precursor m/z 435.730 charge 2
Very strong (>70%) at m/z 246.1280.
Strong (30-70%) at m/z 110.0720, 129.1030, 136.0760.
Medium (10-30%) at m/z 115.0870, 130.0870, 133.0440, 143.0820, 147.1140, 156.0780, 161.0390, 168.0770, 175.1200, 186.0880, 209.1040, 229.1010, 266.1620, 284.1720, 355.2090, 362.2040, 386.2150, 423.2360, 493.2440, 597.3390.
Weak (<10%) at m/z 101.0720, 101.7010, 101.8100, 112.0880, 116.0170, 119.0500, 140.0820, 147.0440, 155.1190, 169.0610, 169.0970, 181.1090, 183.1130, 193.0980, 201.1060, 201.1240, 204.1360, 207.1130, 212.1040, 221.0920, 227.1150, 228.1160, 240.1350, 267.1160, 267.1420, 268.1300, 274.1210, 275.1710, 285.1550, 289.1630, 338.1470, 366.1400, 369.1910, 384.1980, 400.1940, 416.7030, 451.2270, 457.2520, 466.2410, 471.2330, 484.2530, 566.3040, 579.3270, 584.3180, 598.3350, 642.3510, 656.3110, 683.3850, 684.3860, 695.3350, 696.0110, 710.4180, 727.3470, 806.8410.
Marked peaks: 147.11 y(1), 284.17 y(2), 355.21 y(3), 484.25 y(4), 597.34 y(5), 710.42 y(6), 274.12 b(2), 129.10 y(1)-H2O, 130.09 y(1)-NH3, 266.16 y(2)-H2O, 267.14 y(2)-NH3, 466.24 y(4)-H2O, 579.33 y(5)-H2O, 369.19 b(3)-H2O, 133.04 a(1), 246.13 a(2), 338.15 int(EAH), 451.23 int(IEAH), 110.07 immonium H
Candidate: C(cam)IIEAHK - confident, 99%
PTMs: carbamidomethylation on C1; Elemental formula: C37H63N11O11S; Calculated mass: 869.4429 Da; Intensity explained: 43%; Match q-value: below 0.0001; From protein: Orotate phosphoribosyltransferase (ura-5, Q7RVF7); Location: 59-65; Organism: Neurospora crassa; Residues the ladder does not order: none

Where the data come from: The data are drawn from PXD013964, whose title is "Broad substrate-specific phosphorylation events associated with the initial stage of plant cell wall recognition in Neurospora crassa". The biological material was derived from Neurospora crassa. Experimental condition: strain: FGSC 2489; genotype: wild type; medium: Vogel's salts, pre-grown on 2% sucrose; treatment: D-xylose; dose: 2 mM; time: 2 minute. Protease: trypsin. Instrument: Q Exactive.